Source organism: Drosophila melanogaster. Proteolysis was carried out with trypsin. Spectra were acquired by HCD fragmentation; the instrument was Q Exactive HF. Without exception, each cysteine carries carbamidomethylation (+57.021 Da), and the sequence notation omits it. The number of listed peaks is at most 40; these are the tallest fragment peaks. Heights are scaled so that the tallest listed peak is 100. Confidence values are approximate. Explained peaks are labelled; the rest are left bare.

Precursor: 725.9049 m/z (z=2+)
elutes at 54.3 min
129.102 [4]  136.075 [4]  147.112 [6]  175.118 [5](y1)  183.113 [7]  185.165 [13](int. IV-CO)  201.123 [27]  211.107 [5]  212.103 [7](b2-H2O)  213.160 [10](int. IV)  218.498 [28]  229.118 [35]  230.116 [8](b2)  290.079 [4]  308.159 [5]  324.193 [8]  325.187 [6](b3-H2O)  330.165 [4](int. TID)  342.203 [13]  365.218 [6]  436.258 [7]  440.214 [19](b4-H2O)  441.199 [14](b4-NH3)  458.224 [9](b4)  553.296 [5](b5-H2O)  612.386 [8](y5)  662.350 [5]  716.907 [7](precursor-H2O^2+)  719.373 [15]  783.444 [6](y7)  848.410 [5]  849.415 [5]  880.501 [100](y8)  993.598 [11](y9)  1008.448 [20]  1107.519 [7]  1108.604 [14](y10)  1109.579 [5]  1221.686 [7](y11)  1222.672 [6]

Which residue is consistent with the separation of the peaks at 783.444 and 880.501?
The gap comes to 97.057. The residue that fits is proline (P), residue mass 97.053.

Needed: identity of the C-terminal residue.
R = arginine.

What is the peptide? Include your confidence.
1. QTIDIPGNPQIVR - 0.99
Probable second peptide in the scan: EVLVCEGPEAFAK, 2+, precursor 724.86. Ions: 147.112 is y1 | 229.118 is b2 | 342.203 is b3 | 365.218 is y3 | 436.258 is y4 | 662.350 is y6 | 719.373 is y7 | 848.410 is y8 | 1008.448 is y9 | 1107.519 is y10